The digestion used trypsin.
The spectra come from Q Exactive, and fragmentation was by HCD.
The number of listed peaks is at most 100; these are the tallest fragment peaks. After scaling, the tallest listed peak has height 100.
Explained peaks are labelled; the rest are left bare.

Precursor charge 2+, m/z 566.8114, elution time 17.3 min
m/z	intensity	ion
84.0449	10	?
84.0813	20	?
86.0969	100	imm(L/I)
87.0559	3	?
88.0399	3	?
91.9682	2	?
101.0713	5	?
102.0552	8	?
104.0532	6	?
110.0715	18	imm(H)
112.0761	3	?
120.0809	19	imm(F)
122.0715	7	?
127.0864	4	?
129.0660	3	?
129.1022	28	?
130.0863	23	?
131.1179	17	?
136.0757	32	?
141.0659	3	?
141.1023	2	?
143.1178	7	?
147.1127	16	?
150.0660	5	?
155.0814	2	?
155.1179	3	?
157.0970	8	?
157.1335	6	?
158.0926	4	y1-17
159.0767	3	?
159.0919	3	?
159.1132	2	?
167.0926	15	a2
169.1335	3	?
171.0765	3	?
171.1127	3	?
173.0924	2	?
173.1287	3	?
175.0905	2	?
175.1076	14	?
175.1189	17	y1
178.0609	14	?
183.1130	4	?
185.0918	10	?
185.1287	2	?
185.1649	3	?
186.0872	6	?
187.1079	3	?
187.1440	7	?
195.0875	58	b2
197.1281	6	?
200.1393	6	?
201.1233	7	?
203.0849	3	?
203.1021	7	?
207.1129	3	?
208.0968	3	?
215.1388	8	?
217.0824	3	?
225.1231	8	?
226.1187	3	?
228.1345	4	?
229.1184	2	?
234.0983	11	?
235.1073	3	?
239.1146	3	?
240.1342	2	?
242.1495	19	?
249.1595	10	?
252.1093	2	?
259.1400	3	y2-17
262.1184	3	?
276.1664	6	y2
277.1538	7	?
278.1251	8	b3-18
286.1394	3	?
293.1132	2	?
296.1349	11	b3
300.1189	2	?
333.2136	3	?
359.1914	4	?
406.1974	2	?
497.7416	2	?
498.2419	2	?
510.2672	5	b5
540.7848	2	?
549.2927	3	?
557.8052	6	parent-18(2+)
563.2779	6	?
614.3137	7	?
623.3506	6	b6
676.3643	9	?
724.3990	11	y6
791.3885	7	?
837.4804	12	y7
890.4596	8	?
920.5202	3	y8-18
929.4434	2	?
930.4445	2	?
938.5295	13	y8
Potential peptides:
#1 GHTLTLSFTR (confidence 99%)
Molecular formula: C50H81N15O15
Precursor error: +4.0 ppm
Matched intensity: 38%